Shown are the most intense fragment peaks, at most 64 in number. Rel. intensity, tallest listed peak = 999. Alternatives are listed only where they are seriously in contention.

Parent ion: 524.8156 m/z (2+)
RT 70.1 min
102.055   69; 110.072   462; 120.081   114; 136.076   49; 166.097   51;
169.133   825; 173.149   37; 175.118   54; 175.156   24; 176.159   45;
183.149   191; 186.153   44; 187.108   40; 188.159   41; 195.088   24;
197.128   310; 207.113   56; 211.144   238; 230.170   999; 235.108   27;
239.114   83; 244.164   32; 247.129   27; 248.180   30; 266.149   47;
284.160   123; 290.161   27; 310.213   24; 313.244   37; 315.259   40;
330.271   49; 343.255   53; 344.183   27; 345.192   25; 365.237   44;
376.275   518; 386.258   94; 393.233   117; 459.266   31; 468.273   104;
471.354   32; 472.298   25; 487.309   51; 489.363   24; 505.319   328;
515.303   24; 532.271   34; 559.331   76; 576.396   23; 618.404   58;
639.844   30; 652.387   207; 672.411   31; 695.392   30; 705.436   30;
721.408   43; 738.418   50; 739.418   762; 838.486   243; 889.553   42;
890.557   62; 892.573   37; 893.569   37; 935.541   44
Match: IPVSFEK[TMT6plex]
Certainty: 99%
Alternative assignments: none
Precursor mass error: -0.1 ppm
Intensity explained: 55%
Fragment assignments:
immonium E 102.055
immonium F 120.081
a_2 183.149
b_2 211.144
intact tag 230.170
internal-PVS-H2O 266.149
internal-PVS 284.160
b_3 310.213
y_1 376.275
y_6-H2O++ 459.266
y_6++ 468.273
y_2-H2O 487.309
y_2 505.319
y_3 652.387
y_4-H2O 721.408
y_4 739.418
y_5 838.486
y_6 935.541

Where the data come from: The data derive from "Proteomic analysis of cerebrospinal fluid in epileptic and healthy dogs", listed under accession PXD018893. Sample origin: Canis lupus familiaris. Sample conditions: material: cerebrospinal fluid. Digestion: trypsin. Mass spectrometer: Q Exactive Plus.